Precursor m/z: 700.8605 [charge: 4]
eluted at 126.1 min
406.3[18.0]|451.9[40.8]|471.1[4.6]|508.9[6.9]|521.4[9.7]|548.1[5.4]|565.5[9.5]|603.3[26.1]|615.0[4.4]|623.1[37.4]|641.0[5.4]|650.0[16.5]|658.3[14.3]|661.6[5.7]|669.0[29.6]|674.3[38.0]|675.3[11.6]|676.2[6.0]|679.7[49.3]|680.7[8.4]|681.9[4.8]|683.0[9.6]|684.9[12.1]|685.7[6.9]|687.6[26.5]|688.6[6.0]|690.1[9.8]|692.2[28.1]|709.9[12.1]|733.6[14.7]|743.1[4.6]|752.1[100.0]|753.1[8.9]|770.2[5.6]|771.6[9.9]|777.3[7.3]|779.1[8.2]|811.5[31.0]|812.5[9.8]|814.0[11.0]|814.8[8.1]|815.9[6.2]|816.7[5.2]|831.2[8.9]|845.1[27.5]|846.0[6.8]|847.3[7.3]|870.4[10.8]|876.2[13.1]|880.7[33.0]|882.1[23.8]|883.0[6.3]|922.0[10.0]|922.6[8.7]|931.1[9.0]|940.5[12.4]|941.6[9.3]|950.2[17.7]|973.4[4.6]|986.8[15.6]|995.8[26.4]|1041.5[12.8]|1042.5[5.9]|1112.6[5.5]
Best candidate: (tmt)-SK(tmt)LDNLDEEWATEHANQVSR
Est. probability: 99%
Mods: a TMT 6/10/11-plex tag on the N-terminus and a TMT 6/10/11-plex tag on K2
Calculated mass: 2799.4193 Da
Share of listed intensity explained: 60%
Bond coverage: 12 of 19
Protein match: Protein odr-4 homolog (Odr4, A0A8I6AVP7)
Organism: Rattus norvegicus
Neutral mass: 2799.413 Da
Order not shown by the fragments: S1-D4, N16-R20
Fragment assignments: 603.3 -> y5+ | 674.3 -> y6+ +A | 811.5 -> y7+ +H | 406.3 -> y7++ | 940.5 -> y8+ +E | 1041.5 -> y9+ +T | 521.4 -> y9++ | 1112.6 -> y10+ +A | 650.0 -> y11++ +W | 779.1 -> y13++ +EE | 950.2 -> y16++ +NLD | 451.9 -> b4++ | 508.9 -> b5++ +N | 565.5 -> b6++ +L | 623.1 -> b7++ +D | 687.6 -> b8++ +E | 752.1 -> b9++ +E | 845.1 -> b10++ +W | 880.7 -> b11++ +A | 931.1 -> b12++ +T | 995.8 -> b13++ +E | 641.0 -> y11-H2O++ | 922.0 -> b12-H2O++ | 709.9 -> y18+++ or b14+++ | 675.3 -> y6+ 13C | 812.5 -> y7+ 13C | 941.6 -> y8+ 13C | 1042.5 -> y9+ 13C

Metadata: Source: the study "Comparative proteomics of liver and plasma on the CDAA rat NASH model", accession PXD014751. Sample source (organism): Rattus norvegicus. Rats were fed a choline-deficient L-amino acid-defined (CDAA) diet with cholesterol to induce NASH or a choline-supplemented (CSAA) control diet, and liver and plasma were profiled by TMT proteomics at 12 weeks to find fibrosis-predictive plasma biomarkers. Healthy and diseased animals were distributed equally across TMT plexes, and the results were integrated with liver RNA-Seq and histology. The peptides result from digestion with trypsin. Run on Orbitrap Fusion Lumos, fragmented with CID. Fragments were measured at unit resolution, so match them within 0.5 m/z.